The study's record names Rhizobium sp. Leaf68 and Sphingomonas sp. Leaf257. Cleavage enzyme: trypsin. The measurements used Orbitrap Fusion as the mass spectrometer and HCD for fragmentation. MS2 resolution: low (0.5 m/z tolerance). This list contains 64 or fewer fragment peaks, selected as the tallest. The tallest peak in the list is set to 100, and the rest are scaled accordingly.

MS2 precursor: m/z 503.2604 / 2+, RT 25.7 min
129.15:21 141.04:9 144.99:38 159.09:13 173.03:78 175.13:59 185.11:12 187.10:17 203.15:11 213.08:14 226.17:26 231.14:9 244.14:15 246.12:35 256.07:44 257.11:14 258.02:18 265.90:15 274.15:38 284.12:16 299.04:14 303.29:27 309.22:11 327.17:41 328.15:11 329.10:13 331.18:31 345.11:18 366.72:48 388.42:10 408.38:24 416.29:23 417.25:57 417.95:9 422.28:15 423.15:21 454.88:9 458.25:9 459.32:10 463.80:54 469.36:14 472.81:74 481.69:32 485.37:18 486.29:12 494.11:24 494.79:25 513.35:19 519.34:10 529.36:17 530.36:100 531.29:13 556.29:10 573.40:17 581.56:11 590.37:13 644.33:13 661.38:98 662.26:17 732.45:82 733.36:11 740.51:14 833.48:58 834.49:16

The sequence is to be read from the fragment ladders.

With a charge of 2+, the precursor at m/z 503.2604 amounts to 1004.506 Da as a neutral molecule.

The y ions, taken from the C-terminus, build up from water plus a proton (19.018):
y1 175.13: +156.11 = R
y2 303.29: +128.16 = K/Q
y3 416.29: +113.00 = L/I
y4 530.36: +114.07 = N
y5 661.38: +131.02 = M
y6 732.45: +71.07 = A
y7 833.48: +101.03 = T
Intact peptide (MH+) less the final y ion: 172.03 = a gap that may be A + T, or D + G (this step gives no order)

Start at 1.007 (a proton) and follow the b series from the N-terminus:
b 173.03: +172.02 = a gap that may be A + T, or D + G (this step gives no order)
b 274.15: +101.12 = T
b 345.11: +70.96 = A
b 590.37: +245.26 = a gap that may be M + N (this step gives no order)
The last b ion falls 397.13 short of MH+ minus water, which corresponds to a gap, left open

Result: [gap 172.02]TAMNL(K/Q)R, incomplete where a mass is shown. L is written for L/I.

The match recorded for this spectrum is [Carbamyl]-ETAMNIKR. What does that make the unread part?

- [Carbamyl]-E: calculated 172.048, observed 172.02
Its calculated mass is 1004.507 Da, and the precursor gives 1004.506.

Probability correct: 0.90
Fragment ions:
- 175.13: y(1)
- 303.29: y(2)
- 416.29: y(3)
- 530.36: y(4)
- 265.90: y(4)^2
- 661.38: y(5)
- 331.18: y(5)^2
- 732.45: y(6)
- 366.72: y(6)^2
- 833.48: y(7)
- 417.25: y(7)^2
- 173.03: b(1)
- 274.15: b(2)
- 345.11: b(3)
- 590.37: b(5)
- 513.35: y(4)-NH3
- 644.33: y(5)-NH3
- 256.07: b(2)-H2O
- 327.17: b(3)-H2O
- 458.25: b(4)-H2O
- 144.99: a(1)
- 246.12: a(2)
- 531.29: y(4) M+1
- 662.26: y(5) M+1
- 733.36: y(6) M+1
- 834.49: y(7) M+1